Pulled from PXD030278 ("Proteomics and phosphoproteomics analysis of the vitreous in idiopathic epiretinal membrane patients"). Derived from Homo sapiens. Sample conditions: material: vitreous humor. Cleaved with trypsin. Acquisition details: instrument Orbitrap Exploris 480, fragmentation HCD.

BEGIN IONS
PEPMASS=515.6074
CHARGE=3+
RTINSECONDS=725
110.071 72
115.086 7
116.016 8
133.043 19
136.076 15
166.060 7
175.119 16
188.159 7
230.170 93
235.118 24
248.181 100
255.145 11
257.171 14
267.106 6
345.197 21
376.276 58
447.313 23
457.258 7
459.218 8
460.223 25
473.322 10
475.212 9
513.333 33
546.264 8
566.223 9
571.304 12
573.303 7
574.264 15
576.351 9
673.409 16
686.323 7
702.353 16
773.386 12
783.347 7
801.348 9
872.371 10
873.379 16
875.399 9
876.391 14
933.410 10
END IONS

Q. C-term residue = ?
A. Lysine [K].

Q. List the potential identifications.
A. [TMT6plex]-DK[Succinyl]EAC[Carbamidomethyl]VHK[TMT6plex] (probable)

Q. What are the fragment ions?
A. immonium H = 110.071, immonium C(cam) = 133.043, cleaved tag = 230.170, y2 2+ = 257.171, b1 = 345.197, y1 = 376.276, y2 = 513.333, b2 = 573.303, b3 = 702.353, b4 = 773.386, b5 = 933.410

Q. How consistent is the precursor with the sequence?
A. Expected m/z 515.6096; deviation -4.3 ppm.

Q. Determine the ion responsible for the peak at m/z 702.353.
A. The signal at m/z 702.353 is annotated b3: the first 3 residues (DKE), charge 1+.

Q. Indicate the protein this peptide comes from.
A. Serotransferrin (TF, P02787), residues 611 to 618.